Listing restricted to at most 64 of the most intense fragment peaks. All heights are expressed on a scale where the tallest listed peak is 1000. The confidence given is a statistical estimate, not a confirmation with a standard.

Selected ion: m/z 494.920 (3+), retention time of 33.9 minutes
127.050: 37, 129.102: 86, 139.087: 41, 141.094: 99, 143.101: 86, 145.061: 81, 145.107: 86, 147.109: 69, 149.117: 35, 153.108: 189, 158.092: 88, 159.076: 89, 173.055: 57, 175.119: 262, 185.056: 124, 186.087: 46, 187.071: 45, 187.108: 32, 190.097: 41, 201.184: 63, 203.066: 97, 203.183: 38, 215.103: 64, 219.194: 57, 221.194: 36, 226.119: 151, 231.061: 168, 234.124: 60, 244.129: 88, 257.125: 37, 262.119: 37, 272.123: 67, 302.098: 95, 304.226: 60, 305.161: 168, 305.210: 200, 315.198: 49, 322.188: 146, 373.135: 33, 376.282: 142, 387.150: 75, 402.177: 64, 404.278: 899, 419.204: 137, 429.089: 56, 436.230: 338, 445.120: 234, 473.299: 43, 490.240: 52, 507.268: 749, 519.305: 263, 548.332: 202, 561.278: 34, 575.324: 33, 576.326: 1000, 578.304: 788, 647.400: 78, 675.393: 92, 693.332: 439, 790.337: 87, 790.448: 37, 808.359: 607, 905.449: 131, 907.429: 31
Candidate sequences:
1. (+304.21)-VN(+0.98)GVDDAANFR	0.99
PTMs: an iTRAQ 8-plex tag on the N-terminus and deamidation on N2 | Formula: C56[13C]7H99N18[15N]O22 | Theoretical neutral mass: 1481.7417 Da | Explained intensity: 80% | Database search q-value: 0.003 | Protein match: Unconventional myosin-Ib (Myo1b, Q05096) | Residues: 242-252
Assignments: 145.061: int. N(+0.98)G-CO, 158.092: y1-NH3, 159.076: int. DA-CO, 173.055: int. N(+0.98)G, 175.119: y1, 186.087: int. AN, 187.071: int. DA, 187.108: int. VD-CO, 203.066: int. DD-CO, 215.103: int. VD, 231.061: int. DD, 234.124: int. NF-CO, 257.125: int. AAN, 262.119: int. NF, 272.123: int. N(+0.98)GV, 302.098: int. DDA, 305.161: y2-NH3, 305.210: tag ion, 322.188: y2, 373.135: int. DDAA, 376.282: a1, 387.150: int. N(+0.98)GVD, 404.278: b1, 419.204: y3-NH3, 436.230: y3, 490.240: y4-NH3, 507.268: y4, 519.305: b2, 548.332: a3, 561.278: y5-NH3, 576.326: b3, 578.304: y5, 647.400: a4, 675.393: b4, 693.332: y6, 808.359: y7, 905.449: b6, 907.429: y8

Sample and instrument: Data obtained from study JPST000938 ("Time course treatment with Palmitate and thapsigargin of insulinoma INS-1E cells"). Sampled organism(s): Rattus rattus. Proteolysis was carried out with trypsin. Setup: LTQ Orbitrap Velos, HCD.